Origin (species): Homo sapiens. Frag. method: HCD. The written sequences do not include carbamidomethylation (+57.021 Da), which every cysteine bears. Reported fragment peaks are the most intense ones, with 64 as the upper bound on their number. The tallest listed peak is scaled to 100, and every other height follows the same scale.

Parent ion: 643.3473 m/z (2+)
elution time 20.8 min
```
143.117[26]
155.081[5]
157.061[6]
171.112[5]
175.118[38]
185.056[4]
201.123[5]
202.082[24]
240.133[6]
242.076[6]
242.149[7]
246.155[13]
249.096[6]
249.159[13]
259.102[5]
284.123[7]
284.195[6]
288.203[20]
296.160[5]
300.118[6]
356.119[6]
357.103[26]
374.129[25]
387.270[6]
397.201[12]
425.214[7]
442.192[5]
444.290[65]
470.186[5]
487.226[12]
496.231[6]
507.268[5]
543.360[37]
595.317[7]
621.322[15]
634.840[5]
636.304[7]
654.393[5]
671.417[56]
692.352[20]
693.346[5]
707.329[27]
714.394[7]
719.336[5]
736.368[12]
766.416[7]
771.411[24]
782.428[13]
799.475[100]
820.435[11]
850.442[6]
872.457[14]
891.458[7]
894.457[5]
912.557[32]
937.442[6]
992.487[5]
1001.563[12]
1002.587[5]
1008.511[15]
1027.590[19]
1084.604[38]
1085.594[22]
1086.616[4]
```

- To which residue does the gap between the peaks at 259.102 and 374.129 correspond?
  Spacing 115.027 -> aspartate (D), residue mass 115.027.

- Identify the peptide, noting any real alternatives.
    SNGDIQQVGVIR, probability 99%

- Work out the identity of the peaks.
  y1 = 175.118, b2-NH3 = 185.056, b2 = 202.082, b3-NH3 = 242.076, int(IQ) = 242.149, b3 = 259.102, y2 = 288.203, b4-H2O = 356.119, b4-NH3 = 357.103, b4 = 374.129, y3 = 387.270, y4 = 444.290, b5-NH3 = 470.186, y5 = 543.360, y6-NH3 = 654.393, y6 = 671.417, y7 = 799.475, y8 = 912.557, y9 = 1027.590, y10 = 1084.604

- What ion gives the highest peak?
  m/z 799.475, ion y7, the last 7 residues (QQVGVIR), charge 1+.

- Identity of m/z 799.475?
  You are looking at y7 at m/z 799.475, which corresponds to the last 7 residues (QQVGVIR), charge 1+.